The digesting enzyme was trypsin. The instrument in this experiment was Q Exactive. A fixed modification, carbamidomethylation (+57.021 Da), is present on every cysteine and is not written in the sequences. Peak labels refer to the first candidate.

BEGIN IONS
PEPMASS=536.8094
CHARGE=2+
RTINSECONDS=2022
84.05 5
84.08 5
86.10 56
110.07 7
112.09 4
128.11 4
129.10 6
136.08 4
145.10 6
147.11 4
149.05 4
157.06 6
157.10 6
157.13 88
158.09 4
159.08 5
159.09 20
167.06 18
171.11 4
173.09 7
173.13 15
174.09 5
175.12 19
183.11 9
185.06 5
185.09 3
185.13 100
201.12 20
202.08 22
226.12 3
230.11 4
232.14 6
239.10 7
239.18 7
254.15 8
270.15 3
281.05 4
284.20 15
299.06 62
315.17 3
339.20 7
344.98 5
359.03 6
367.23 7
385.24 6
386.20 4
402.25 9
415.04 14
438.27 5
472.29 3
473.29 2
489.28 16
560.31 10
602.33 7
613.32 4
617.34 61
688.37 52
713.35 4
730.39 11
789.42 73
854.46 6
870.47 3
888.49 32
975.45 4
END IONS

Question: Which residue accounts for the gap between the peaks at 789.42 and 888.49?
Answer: The distance between the peaks is 99.07, which fits the residue mass of valine (V), 99.07.

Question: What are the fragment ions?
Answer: 175.12 = y1 +R, 232.14 = y2 +G, 402.25 = y4 +GI, 489.28 = y5 +S, 560.31 = y6 +A, 617.34 = y7 +G, 688.37 = y8 +A, 789.42 = y9 +T, 888.49 = y10 +V, 185.13 = b2 +AI, 284.20 = b3 +V, 385.24 = b4 +T, 158.09 = y1-NH3, 870.47 = y10-H2O, 367.23 = b4-H2O, 438.27 = b5-H2O, 157.13 = a2, 145.10 = int(TA-CO), 159.08 = int(AS), 171.11 = int(GI), 173.09 = int(TA), 173.13 = int(VT-CO), 183.11 = int(VT-H2O), 201.12 = int(VT), 230.11 = int(TAG), 315.17 = int(SGIG), 86.10 = L/I immonium, 112.09 = R-NH3 immonium

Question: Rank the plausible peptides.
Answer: AIVTAGASGIGR
Conf.: near certain